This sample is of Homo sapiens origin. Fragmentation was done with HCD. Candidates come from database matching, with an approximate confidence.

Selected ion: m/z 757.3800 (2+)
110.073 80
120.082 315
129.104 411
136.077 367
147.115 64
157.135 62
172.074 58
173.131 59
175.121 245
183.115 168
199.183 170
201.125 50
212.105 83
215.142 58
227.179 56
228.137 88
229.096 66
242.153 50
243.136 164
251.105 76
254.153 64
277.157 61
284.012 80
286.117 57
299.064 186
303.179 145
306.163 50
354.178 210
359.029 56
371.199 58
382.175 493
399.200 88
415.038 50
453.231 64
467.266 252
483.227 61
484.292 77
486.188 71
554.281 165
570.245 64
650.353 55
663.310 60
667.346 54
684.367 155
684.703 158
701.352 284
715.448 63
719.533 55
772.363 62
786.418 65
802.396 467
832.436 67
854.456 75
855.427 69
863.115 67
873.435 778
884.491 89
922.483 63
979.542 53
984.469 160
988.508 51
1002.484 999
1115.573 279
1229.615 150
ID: LGGGNLEATFTFMR
Match confidence: very high, 99%
Lower-ranked matches: none found
Formula: C67H104N18O20S | Explained intensity: 54% | Bond coverage: 11 of 13 | Residues the ladder does not order: L1-G3
Peak annotations: 120.08 is imm(F) | 172.07 is int. GN | 175.12 is y1 | 215.14 is int. LE-CO | 228.14 is b3 | 229.10 is int. GGN | 243.14 is int. LE | 286.12 is int. GGGN | 306.16 is y2 | 382.18 is b5-NH3 | 399.20 is b5 | 453.23 is y3 | 554.28 is y4 | 701.35 is y5 | 802.40 is y6 | 855.43 is y7-H2O | 873.44 is y7 | 984.47 is y8-H2O | 1002.48 is y8 | 1115.57 is y9 | 1229.62 is y10